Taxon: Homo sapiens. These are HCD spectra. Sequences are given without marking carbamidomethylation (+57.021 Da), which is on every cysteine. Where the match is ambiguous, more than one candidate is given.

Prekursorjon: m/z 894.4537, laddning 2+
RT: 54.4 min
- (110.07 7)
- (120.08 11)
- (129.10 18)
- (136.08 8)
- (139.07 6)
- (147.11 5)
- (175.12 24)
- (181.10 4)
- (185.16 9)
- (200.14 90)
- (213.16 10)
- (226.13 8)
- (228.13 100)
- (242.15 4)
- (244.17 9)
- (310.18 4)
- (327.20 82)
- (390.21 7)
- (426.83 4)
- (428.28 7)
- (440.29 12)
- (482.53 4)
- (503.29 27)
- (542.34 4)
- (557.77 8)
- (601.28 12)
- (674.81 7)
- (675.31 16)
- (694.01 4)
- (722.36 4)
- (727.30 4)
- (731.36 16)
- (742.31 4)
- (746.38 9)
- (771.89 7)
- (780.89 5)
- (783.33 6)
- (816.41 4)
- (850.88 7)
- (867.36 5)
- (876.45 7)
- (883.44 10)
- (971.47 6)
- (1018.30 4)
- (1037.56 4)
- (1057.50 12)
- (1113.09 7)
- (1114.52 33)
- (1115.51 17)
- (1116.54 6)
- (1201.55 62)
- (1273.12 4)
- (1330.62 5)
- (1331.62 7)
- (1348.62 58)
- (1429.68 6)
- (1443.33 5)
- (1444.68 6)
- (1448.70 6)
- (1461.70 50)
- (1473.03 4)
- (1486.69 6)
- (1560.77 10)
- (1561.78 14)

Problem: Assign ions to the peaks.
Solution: 175.12 -> y1 +R, 390.21 -> y3 +SQ, 503.29 -> y4 +L, 746.38 -> y6 +QD, 883.44 -> y7 +H, 1057.50 -> y9 +SS, 1114.52 -> y10 +G, 557.77 -> y10^2, 1201.55 -> y11 +S, 601.28 -> y11^2, 1348.62 -> y12 +F, 674.81 -> y12^2, 1461.70 -> y13 +L, 731.36 -> y13^2, 1560.77 -> y14 +V, 780.89 -> y14^2, 228.13 -> b2 +NI, 327.20 -> b3 +V, 440.29 -> b4 +L, 1330.62 -> y12-18, 1444.68 -> y13-17, 771.89 -> y14-18^2, 310.18 -> b3-17, 200.14 -> a2, 185.16 -> internal IV-28, 213.16 -> internal IV, 110.07 -> imm. H, 120.08 -> imm. F, 1331.62 -> y12-18 13C, 1561.78 -> y14 13C

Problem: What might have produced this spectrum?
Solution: NIVLFSGSSHQDLSQR
P(correct): 99%

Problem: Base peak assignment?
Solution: The signal at m/z 228.13 is annotated b2: the first 2 residues (NI), charge 1+.

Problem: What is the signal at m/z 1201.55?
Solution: At m/z 1201.55: y11, corresponding to the last 11 residues (SGSSHQDLSQR), charge 1+.

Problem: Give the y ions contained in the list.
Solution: y1, y3, y4, y6, y7, y9, y10, y11, y12, y13 and y14.

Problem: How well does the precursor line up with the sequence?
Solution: m/z (calc) = 894.4554; error = -1.9 ppm.